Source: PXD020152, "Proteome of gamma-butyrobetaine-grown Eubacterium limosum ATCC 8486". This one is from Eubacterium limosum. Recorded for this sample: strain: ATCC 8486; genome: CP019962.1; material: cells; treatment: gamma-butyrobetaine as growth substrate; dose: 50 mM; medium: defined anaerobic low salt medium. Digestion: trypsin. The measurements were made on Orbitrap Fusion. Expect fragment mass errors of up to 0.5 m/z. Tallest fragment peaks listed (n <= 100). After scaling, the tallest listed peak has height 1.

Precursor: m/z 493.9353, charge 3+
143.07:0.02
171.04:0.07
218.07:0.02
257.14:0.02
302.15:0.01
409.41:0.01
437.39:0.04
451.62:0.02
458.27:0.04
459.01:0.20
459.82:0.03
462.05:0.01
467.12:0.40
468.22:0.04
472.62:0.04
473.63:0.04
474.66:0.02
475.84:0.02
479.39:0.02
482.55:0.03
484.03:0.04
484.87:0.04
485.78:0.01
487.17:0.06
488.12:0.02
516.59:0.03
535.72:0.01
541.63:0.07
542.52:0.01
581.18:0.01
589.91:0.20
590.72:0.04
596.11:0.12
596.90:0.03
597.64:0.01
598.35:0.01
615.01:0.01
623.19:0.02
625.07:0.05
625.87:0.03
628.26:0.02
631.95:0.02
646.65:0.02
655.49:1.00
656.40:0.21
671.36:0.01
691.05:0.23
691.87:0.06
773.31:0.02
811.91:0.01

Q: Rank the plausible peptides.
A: VAMFTILNKDEAK, probability 99%

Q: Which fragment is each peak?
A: b2 (171.04) | y10++ (589.91) | b11++ (631.95) | y11++ (655.49) | y12++ (691.05)